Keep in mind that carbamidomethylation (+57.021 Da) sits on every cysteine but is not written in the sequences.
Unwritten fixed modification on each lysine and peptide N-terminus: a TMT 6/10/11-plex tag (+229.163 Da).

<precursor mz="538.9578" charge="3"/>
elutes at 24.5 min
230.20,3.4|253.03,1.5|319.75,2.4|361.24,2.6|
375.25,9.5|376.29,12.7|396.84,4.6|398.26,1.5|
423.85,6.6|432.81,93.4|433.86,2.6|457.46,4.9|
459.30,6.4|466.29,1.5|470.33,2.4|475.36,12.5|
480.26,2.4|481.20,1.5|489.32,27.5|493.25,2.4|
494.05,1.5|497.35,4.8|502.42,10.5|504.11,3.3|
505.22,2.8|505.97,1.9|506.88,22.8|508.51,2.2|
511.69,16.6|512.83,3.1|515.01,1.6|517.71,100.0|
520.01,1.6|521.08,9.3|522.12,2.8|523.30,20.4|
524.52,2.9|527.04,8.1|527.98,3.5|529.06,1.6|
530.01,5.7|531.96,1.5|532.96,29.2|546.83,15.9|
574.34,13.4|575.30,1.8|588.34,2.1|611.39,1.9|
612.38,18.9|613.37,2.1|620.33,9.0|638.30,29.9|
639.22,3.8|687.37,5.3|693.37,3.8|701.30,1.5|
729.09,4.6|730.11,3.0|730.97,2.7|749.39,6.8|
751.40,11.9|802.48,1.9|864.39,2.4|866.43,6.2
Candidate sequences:
  PAVDHDIDM[Oxidation]K: 99%
Molecular formula: C64[13C]8H117N15[15N]2O22S
Intensity explained: 52%
Protein: MORC family CW-type zinc finger protein 3 (MORC3, Q14149)
Location: 588-597
Protein's organism: Homo sapiens
Neutral mass: 1613.852 Da
Peak assignments:
  375.25 b5^2+
  376.29 y1
  398.26 b2
  432.81 b6^2+
  489.32 b7^2+
  497.35 b3
  502.42 y6^2+
  523.30 y2
  532.96 precursor-18^3+
  546.83 b8^2+
  612.38 b4
  613.37 b4 13C
  620.33 b9^2+ or y3-18
  638.30 y3
  639.22 y3 13C
  749.39 b5
  751.40 y4
  864.39 b6
  866.43 y5

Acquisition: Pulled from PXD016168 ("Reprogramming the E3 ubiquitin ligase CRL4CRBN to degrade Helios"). Organism(s): Homo sapiens. The protease here was trypsin. Spectra were recorded on Orbitrap Fusion Lumos using CID fragmentation. Fragment m/z values are accurate only to about 0.5.